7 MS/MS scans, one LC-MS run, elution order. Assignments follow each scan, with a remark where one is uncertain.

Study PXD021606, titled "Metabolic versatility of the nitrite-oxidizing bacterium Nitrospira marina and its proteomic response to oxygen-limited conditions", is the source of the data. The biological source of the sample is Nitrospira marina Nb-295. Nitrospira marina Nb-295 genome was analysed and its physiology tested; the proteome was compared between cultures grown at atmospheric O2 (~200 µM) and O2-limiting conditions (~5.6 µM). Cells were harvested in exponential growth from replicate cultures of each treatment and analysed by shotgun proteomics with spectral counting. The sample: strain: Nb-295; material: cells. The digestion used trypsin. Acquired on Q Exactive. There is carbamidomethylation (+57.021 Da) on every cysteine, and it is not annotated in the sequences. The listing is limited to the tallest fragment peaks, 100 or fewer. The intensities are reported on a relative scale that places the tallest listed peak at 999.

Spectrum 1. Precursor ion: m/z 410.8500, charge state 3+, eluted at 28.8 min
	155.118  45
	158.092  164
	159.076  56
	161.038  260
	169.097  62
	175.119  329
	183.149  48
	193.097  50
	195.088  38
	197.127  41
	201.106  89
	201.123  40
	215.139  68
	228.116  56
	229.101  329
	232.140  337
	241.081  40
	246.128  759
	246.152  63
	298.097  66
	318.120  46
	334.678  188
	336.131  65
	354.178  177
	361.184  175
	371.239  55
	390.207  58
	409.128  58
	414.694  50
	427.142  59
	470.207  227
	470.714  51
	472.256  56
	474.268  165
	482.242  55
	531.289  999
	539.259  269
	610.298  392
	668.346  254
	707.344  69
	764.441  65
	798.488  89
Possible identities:
1. CIECHGVE(me)GR (tentative, 45%)
2. other (tentative, 55%)
Marked peaks:
| m/z | ion |
|---|---|
| 158.092 | y1-NH3+ |
| 175.119 | y1+ |
| 195.088 | internal HG |
| 232.140 | y2+ |
| 246.128 | a2+ |
| 298.097 | internal CH |
| 334.678 | y6++ |
| 409.128 | internal ECH-H2O |
| 414.694 | y7++ |
| 427.142 | internal ECH |
| 470.207 | y8-H2O++ |
| 474.268 | y4+ |
| 531.289 | y5+ |
| 668.346 | y6+ |

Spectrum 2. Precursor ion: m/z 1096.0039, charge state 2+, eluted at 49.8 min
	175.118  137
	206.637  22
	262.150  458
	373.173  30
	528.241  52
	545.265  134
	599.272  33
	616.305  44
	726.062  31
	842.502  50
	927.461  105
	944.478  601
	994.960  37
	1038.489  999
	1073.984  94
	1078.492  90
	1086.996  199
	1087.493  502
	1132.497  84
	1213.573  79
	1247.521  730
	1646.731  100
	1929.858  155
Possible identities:
1. DSLGANVGNNPGEQTVAPGESR with a sodium ion in place of a proton (+21.982 Da) (unlocalised) (tentative, 40%)
2. other (tentative, 60%)
Marked peaks:
| m/z | ion |
|---|---|
| 175.118 | y1+ |
| 262.150 | y2+ |
| 373.173 | b4+ |
| 528.241 | y5-NH3+ |
| 545.265 | y5+ |
| 599.272 | y6-NH3+ |
| 616.305 | y6+ |
| 927.461 | y9-NH3+ |
| 944.478 | y9+ |
| 994.960 | y20++ |
| 1038.489 | y21++ |
| 1078.492 | b12-H2O+ |
| 1086.996 | parent-H2O++ |
| 1087.493 | parent-NH3++ |
| 1247.521 | b13+ |
| 1646.731 | b17+ |
| 1929.858 | b20+ |

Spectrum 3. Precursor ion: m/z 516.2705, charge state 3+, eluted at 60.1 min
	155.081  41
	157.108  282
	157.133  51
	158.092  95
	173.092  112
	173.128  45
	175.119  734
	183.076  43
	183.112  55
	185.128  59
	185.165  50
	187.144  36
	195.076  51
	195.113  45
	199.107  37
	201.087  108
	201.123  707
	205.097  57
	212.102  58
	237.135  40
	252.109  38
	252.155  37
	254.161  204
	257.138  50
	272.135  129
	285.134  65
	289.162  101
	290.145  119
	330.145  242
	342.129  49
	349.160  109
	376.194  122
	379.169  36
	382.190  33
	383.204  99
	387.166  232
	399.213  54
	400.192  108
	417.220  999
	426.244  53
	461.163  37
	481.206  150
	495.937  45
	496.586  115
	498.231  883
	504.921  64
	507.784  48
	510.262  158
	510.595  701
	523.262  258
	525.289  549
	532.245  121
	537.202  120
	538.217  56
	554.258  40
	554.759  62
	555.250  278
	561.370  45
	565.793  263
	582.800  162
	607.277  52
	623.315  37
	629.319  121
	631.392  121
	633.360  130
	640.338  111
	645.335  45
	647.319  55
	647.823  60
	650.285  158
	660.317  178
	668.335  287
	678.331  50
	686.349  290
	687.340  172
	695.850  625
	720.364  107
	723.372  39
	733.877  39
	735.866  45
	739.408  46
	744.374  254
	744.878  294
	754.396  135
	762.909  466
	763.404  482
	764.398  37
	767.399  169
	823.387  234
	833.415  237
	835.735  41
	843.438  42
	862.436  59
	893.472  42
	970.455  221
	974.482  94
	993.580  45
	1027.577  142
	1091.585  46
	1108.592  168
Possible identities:
1. RPEDGIVLIDQNR, carrying a sodium ion in place of a proton (+21.982 Da) at an undetermined site (fairly confident, 90%)
Marked peaks:
| m/z | ion |
|---|---|
| 157.108 | y1-H2O+ |
| 158.092 | y1-NH3+ |
| 175.119 | y1+ |
| 237.135 | b2-NH3+ |
| 254.161 | b2+ |
| 272.135 | y2-NH3+ |
| 289.162 | y2+ |
| 342.129 | internal PED |
| 382.190 | y6-NH3++ |
| 383.204 | b3+ |
| 400.192 | y3-NH3+ |
| 417.220 | y3+ |
| 481.206 | b4-NH3+ |
| 498.231 | b4+ |
| 510.262 | parent-H2O+++ |
| 510.595 | parent-NH3+++ |
| 525.289 | y9++ |
| 537.202 | y4-NH3+ |
| 555.250 | b5+ |
| 565.793 | b10++ |
| 582.800 | y10++ |
| 640.338 | a6+ |
| 647.319 | y11++ |
| 647.823 | y11++ 13C |
| 650.285 | y5-NH3+ |
| 668.335 | b6+ |
| 678.331 | b12-NH3++ |
| 687.340 | y12-NH3++ |
| 695.850 | y12++ |
| 739.408 | a7+ |
| 767.399 | b7+ |
| 862.436 | y7-NH3+ |
| 993.580 | b9+ |

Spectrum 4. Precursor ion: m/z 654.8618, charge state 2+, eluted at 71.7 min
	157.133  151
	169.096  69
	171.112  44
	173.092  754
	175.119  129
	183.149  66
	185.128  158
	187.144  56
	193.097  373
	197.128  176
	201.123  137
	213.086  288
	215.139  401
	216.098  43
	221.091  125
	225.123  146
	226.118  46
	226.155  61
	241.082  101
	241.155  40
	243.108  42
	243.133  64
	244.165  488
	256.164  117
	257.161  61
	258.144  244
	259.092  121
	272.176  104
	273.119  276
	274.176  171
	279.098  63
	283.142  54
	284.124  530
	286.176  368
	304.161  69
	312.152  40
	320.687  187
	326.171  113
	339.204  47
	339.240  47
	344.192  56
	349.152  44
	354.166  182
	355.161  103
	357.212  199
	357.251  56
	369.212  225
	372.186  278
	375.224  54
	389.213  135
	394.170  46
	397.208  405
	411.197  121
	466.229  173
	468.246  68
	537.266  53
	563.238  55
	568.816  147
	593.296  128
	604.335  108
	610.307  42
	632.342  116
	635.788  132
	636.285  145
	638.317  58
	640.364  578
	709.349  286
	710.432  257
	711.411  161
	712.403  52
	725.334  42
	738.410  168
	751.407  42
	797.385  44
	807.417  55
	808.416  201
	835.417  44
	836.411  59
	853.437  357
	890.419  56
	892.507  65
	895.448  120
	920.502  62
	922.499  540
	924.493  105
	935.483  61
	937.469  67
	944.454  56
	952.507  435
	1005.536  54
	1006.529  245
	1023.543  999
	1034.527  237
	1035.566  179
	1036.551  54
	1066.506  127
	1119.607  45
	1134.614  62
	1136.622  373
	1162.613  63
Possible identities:
1. TAIAVDTIINQK with a sodium ion in place of a proton (+21.982 Da); the site is not settled (fairly confident, 90%)
Marked peaks:
| m/z | ion |
|---|---|
| 173.092 | b2+ |
| 256.164 | internal AIA |
| 257.161 | y2-H2O+ |
| 258.144 | y2-NH3+ |
| 286.176 | b3+ |
| 339.204 | b4-H2O+ |
| 357.212 | b4+ |
| 372.186 | y3-NH3+ |
| 389.213 | y3+ |
| 468.246 | y8-NH3++ |
| 568.816 | y10++ |
| 593.296 | b6+ |
| 604.335 | y11++ |
| 807.417 | b8+ |
| 836.411 | y7-NH3+ |
| 853.437 | y7+ |
| 892.507 | a9+ |
| 920.502 | b9+ |
| 935.483 | y8-NH3+ |
| 952.507 | y8+ |
| 1005.536 | y9-H2O+ |
| 1023.543 | y9+ |
| 1119.607 | y10-NH3+ |
| 1134.614 | a11+ |
| 1136.622 | y10+ |
| 1162.613 | b11+ |

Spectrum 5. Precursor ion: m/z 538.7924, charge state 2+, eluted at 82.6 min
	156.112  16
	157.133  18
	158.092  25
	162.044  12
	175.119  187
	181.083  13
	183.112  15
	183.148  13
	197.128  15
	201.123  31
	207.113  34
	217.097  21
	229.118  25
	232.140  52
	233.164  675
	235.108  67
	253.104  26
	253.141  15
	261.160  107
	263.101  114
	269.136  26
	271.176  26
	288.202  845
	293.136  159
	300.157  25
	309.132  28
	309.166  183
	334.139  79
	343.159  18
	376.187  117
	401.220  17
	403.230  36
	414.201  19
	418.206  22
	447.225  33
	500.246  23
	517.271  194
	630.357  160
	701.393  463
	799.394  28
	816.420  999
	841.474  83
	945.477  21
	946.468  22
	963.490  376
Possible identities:
1. IFDALND(me)VR (doubtful, 30%)
2. IFDALNDVR(me) (doubtful, 20%)
3. other (tentative, 50%)
Marked peaks for the leading candidate:
| m/z | ion |
|---|---|
| 158.092 | y1-NH3+ |
| 175.119 | y1+ |
| 201.123 | internal D(me)V-CO |
| 229.118 | internal D(me)V |
| 233.164 | a2+ |
| 235.108 | internal FD-CO |
| 261.160 | b2+ |
| 263.101 | internal FD |
| 300.157 | internal DAL |
| 334.139 | internal FDA |
| 343.159 | internal ND(me)V |
| 376.187 | b3+ |
| 403.230 | y3+ |
| 414.201 | internal DALN |
| 447.225 | b4+ |
| 500.246 | y4-NH3+ |
| 517.271 | y4+ |
| 630.357 | y5+ |
| 701.393 | y6+ |
| 799.394 | y7-NH3+ |
| 816.420 | y7+ |
| 945.477 | y8-H2O+ |
| 946.468 | y8-NH3+ |
| 963.490 | y8+ |

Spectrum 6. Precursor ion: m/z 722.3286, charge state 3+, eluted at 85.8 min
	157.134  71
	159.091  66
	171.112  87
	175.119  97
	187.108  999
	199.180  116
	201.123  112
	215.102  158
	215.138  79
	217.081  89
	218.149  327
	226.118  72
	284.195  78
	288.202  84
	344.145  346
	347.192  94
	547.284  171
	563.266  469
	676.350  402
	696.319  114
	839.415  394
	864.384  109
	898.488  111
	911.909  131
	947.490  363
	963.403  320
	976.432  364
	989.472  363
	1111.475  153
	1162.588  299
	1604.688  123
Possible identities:
1. N(deam)VENDRYAFSEYISEEAK (tentative, 60%)
2. NVEN(deam)DRYAFSEYISEEAK (doubtful, 25%)
3. other (doubtful, 15%)
Marked peaks for the leading candidate:
| m/z | ion |
|---|---|
| 187.108 | a2+ |
| 201.123 | y2-NH3+ |
| 215.102 | b2+ |
| 217.081 | internal SE |
| 218.149 | y2+ |
| 344.145 | b3+ |
| 347.192 | y3+ |
| 563.266 | y5+ |
| 676.350 | y6+ |
| 839.415 | y7+ |

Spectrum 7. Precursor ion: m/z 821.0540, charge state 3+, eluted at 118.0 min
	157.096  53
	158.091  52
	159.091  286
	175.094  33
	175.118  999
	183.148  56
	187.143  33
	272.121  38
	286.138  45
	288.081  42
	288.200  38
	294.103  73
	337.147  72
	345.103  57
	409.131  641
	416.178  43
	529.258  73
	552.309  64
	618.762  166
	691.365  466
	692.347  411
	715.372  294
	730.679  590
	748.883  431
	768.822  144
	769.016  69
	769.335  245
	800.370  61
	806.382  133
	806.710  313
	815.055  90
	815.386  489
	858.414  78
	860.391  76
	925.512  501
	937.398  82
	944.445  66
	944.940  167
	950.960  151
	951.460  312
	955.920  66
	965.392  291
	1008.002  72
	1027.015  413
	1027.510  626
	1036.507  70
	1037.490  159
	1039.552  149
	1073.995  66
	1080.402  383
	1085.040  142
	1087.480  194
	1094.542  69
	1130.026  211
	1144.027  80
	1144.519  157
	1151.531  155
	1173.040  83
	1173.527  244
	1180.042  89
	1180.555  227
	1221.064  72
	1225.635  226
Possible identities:
1. VGDDGLWAEDRWNPLYYTIR, carrying a sodium ion in place of a proton (+21.982 Da) at an undetermined site (fairly confident, 90%)
Marked peaks:
| m/z | ion |
|---|---|
| 157.096 | b2+ |
| 158.091 | y1-NH3+ |
| 159.091 | imm(W) |
| 175.118 | y1+ |
| 286.138 | internal DGL |
| 288.200 | y2+ |
| 294.103 | b3+ |
| 409.131 | b4+ |
| 552.309 | y4+ |
| 618.762 | b11++ |
| 691.365 | y10++ |
| 715.372 | y5+ |
| 748.883 | y11++ |
| 768.822 | b13++ |
| 815.055 | parent-H2O+++ |
| 815.386 | parent-NH3+++ |
| 925.512 | y7+ |
| 937.398 | a9+ |
| 965.392 | b9+ |
| 1027.015 | y16++ |
| 1027.510 | y16++ 13C |
| 1039.552 | y8+ |
| 1087.480 | b18++ |
| 1144.027 | b19++ |
| 1144.519 | y18-NH3++ |
| 1173.040 | y19-NH3++ |
| 1225.635 | y9+ |